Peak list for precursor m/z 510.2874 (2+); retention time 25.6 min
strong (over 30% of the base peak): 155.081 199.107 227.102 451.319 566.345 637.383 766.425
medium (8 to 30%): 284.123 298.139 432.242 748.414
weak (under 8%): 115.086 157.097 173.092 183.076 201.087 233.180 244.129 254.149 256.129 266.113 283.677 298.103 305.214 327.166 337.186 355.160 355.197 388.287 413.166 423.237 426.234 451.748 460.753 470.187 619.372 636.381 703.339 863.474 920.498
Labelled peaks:
  155.081 GP internal
  157.097 b2+
  173.092 EA-CO internal
  183.076 EA-H2O internal
  199.107 PE-CO internal
  201.087 EA internal
  227.102 PE internal
  254.149 b3+
  266.113 GPE-H2O internal
  284.123 GPE internal
  298.139 PEA internal
  305.214 intact tag
  355.160 GPEA internal
  413.166 PEAD internal
  423.237 y5-H2O++
  432.242 y5++
  451.319 y1+
  451.748 y6-H2O++
  460.753 y6++
  566.345 y2+
  619.372 y3-H2O+
  637.383 y3+
  748.414 y4-H2O+
  766.425 y4+
  863.474 y5+
  920.498 y6+
ID: VGPEADK[TMTpro]
ID confidence: 99%
Other candidates: none found
Elemental formula: C38[13C]7H75N9[15N]2O15 | Calculated monoisotopic mass: 1018.5620 Da | Error: -1.7 ppm | Explained intensity: 90% | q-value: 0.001 | From protein: Fibrinogen gamma chain (FGG, P02679) | Protein positions: 293-299 | Precursor neutral mass: 1018.560 Da

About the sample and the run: The sample under study is from Homo sapiens. Proteins were digested with trypsin. The instrument in this experiment was Orbitrap Exploris 480; ions were fragmented by HCD.